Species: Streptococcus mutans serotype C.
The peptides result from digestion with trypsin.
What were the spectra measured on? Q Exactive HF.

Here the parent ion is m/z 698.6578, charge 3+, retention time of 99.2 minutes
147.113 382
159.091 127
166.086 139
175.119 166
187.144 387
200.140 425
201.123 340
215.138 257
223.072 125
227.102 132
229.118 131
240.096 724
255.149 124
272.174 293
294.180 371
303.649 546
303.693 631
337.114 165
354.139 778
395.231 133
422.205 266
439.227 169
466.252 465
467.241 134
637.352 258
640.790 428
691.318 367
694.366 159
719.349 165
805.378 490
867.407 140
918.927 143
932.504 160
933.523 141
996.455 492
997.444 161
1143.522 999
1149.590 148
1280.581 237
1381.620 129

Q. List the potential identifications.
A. EQNIDITHFEDDLETFK
Match confidence: 99%
Other contenders: none

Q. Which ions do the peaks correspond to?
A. y1 147.113 | y2 294.180 | y3 395.231 | y5 637.352 | y7 867.407 | y8 996.455 | y9 1143.522 | y10 1280.581 | y10++ 640.790 | y11 1381.620 | y11++ 691.318 | y13++ 805.378 | y15++ 918.927 | b2-H2O 240.096 | b3-H2O 354.139 | internal-IT-CO 187.144 | internal-ID-CO 201.123 | internal-IT 215.138 | internal-ID 229.118

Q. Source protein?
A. DUF2130 domain-containing protein (IGS65_002500, A0AAX1K3Q2), residues 444 to 460.